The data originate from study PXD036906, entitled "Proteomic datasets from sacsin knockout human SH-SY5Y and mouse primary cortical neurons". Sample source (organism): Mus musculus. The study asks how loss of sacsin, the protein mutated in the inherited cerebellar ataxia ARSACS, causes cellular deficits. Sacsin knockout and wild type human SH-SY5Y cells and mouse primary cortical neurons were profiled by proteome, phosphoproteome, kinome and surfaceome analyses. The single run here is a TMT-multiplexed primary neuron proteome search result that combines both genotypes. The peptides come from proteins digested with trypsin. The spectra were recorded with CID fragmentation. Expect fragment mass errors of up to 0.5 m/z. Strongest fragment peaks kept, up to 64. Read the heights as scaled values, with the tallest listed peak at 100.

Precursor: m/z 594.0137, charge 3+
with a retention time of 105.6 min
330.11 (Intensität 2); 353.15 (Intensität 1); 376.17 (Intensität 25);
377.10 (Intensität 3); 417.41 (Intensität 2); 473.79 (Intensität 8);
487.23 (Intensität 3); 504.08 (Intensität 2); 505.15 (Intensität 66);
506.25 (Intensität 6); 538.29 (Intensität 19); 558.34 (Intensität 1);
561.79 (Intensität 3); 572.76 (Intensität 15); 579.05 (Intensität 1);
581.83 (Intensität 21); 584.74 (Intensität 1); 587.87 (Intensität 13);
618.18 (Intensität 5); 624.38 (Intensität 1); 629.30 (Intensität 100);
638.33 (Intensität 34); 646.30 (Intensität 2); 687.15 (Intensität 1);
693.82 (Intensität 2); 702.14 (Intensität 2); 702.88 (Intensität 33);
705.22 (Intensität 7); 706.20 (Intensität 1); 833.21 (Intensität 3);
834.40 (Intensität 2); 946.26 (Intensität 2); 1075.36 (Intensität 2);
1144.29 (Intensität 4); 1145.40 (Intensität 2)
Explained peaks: 376.17: y1 | 505.15: y2 | 618.18: y3 | 833.21: b5 | 946.26: b6 | 473.79: b6²⁺ | 581.83: b8²⁺ | 638.33: b9²⁺ | 702.88: b10²⁺ | 487.23: y2-H2O | 572.76: b8-H2O²⁺ | 629.30: b9-H2O²⁺ | 693.82: b10-H2O²⁺ | 538.29: y7²⁺ or b7²⁺ | 587.87: prec-H2O³⁺ | 377.10: y1+i | 506.25: y2+i
What it could be: {"[TMT6plex]-NLTFQLESLEK[TMT6plex]": "99%"}
Mods: a TMT 6/10/11-plex tag on the N-terminus and a TMT 6/10/11-plex tag on K11
Formula: C75[13C]8H136N16[15N]2O24
Calculated monoisotopic mass: 1779.0184 Da
Backbone bonds with an ion: 5 of 10
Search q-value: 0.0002